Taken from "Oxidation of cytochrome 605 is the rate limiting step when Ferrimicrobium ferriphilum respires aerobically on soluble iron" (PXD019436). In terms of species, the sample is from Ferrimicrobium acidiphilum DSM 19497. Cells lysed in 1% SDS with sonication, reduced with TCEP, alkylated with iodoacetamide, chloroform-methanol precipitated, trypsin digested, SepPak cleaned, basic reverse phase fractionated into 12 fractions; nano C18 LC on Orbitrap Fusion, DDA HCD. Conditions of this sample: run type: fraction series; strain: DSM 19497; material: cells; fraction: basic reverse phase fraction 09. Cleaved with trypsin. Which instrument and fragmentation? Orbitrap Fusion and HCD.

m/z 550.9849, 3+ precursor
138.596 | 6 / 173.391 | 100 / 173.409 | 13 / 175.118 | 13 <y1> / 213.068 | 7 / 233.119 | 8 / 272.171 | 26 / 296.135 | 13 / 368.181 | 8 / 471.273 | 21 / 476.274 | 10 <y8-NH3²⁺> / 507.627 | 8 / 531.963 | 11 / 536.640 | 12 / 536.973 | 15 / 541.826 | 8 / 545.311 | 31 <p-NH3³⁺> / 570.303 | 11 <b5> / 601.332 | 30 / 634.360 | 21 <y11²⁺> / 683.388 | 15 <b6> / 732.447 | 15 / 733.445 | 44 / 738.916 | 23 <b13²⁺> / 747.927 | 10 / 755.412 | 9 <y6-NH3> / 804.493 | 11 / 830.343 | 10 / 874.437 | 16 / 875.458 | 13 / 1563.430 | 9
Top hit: LNRGEIPVALRQER
Match confidence: 90%
Could also be: none
Theoretical neutral mass: 1649.9325 Da
Explained intensity: 25%
Cleavages seen: 4 of 13
Species: Ferrimicrobium acidiphilum
Stretches of unproven order: L1-R3, G4-E5, P7-E13